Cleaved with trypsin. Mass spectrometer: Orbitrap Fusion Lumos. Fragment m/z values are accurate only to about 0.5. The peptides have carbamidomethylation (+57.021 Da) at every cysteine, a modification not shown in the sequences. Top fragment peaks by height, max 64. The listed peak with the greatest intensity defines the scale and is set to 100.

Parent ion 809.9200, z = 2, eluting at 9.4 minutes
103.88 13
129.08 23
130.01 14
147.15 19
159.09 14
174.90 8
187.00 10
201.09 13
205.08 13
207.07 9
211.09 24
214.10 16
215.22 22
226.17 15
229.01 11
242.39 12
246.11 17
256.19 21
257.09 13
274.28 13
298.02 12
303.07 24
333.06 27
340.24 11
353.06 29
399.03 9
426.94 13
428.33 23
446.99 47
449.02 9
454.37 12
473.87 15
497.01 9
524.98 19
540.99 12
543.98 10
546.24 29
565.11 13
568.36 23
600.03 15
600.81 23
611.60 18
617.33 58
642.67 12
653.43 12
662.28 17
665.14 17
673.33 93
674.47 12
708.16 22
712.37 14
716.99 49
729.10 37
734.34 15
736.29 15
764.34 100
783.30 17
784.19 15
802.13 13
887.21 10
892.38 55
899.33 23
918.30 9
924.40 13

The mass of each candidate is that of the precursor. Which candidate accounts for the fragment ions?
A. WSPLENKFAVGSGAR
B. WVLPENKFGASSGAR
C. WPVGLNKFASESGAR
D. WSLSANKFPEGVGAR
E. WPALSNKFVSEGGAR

A, sequence WSPLENKFAVGSGAR. Per candidate, the matched b and y ions number 13 for A, 5 for B, 4 for C, 7 for D and 5 for E.

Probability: 99%
Ions assigned: 246.11 y2 or a2, 303.07 y3, 353.06 b3-18, 446.99 y9(2+) or y5, 546.24 y6, 568.36 y11(2+), 617.33 y7, 673.33 y13(2+), 716.99 y14(2+), 764.34 y8, 892.38 y9